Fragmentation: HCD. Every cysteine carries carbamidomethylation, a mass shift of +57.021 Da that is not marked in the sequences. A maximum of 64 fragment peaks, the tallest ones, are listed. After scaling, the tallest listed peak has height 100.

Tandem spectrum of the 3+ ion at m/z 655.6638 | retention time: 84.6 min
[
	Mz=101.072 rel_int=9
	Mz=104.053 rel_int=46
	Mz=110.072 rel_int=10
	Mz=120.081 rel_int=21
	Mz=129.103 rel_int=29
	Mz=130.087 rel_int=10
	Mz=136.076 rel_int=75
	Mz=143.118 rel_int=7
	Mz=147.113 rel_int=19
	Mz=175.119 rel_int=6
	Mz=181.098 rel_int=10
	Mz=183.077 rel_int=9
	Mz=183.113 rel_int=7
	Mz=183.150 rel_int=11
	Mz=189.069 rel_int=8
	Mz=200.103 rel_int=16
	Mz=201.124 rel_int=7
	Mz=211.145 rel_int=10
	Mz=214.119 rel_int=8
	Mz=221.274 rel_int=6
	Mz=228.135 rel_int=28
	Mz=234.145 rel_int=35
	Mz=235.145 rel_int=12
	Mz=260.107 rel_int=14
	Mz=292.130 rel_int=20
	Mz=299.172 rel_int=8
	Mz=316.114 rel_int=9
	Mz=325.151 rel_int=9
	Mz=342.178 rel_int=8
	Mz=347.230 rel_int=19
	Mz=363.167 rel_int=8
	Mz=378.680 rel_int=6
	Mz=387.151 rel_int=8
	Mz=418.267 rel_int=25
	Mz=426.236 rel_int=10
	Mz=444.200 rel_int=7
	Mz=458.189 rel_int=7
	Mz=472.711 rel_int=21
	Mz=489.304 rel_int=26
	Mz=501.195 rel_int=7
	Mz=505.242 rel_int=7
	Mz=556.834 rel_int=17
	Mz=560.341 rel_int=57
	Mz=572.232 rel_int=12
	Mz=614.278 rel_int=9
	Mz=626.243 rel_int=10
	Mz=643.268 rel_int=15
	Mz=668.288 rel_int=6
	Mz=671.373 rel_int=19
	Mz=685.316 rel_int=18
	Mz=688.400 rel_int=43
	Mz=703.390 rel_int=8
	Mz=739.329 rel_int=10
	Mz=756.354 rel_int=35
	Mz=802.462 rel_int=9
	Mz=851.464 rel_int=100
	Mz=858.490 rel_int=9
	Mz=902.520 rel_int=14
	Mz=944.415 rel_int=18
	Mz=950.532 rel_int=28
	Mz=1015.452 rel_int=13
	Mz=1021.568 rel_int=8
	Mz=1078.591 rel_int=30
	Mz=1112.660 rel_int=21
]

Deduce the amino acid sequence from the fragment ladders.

The precursor sits at m/z 655.6638 with charge 3+, so the neutral mass is 1963.970 Da.

From the C-terminus, the y series, with water plus one proton (19.018) as its origin:
y1 147.113: +128.095 = K
y2 234.145: +87.032 = S
y3 347.230: +113.085 = L/I
y4 418.267: +71.037 = A
y5 489.304: +71.037 = A
y6 560.341: +71.037 = A
y7 688.400: +128.059 = Q
y8 851.464: +163.064 = Y
y9 950.532: +99.068 = V
y10 1021.568: +71.036 = A
y11 1078.591: +57.023 = G
Gap between the last y ion and the whole peptide (MH+): 886.39 = a stretch that the mass alone does not identify

b series read N-terminus first; origin at a proton (1.007):
b2 228.135: +227.128 = maybe A + R, or L/I + N, or Q + V; order not shown
b3 299.172: +71.037 = A
b(n) 614.278: +315.106 = maybe E + W; order not shown
b(n) 685.316: +71.038 = A
b(n) 756.354: +71.038 = A
b(n) 944.415: +188.061 = maybe G + M, or S + T; order not shown
b(n) 1015.452: +71.037 = A

b 756.354 plus y 1078.591 differs from the neutral mass plus two protons by 131.04 = M

Combined: <227.128>A<315.106>AAMGAVYQAAALSK. These steps give only the mass of each gap. Leu and Ile weigh the same, so both are written L.

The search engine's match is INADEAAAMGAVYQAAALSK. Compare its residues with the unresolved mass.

227.128: IN, 227.127 by calculation
315.106: DEA, 315.107 by calculation
The whole peptide comes to 1963.967 Da, against 1963.970 measured.

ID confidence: 99%
Peak identities: 147.11 [y1 +K], 234.15 [y2 +S], 347.23 [y3 +L], 418.27 [y4 +A], 489.30 [y5 +A], 560.34 [y6 +A], 688.40 [y7 +Q], 851.46 [y8 +Y], 426.24 [y8²⁺], 950.53 [y9 +V], 1021.57 [y10 +A], 1078.59 [y11 +G], 228.14 [b2 +IN], 299.17 [b3 +A], 614.28 [b6 +DEA], 685.32 [b7 +A], 756.35 [b8 +A], 944.42 [b10 +MG], 1015.45 [b11 +A], 129.10 [y1-H2O], 130.09 [y1-NH3], 201.12 [y4-NH3²⁺], 671.37 [y7-NH3], 668.29 [b7-NH3], 739.33 [b8-NH3], 189.07 [MG internal], 200.10 [QA internal], 214.12 [AAA internal], 260.11 [AMG internal], 292.13 [YQ internal], 316.11 [ADE internal], 342.18 [QAAA internal], 363.17 [YQA internal], 387.15 [ADEA internal], 101.07 [Imm-Q], 104.05 [Imm-M], 136.08 [Imm-Y]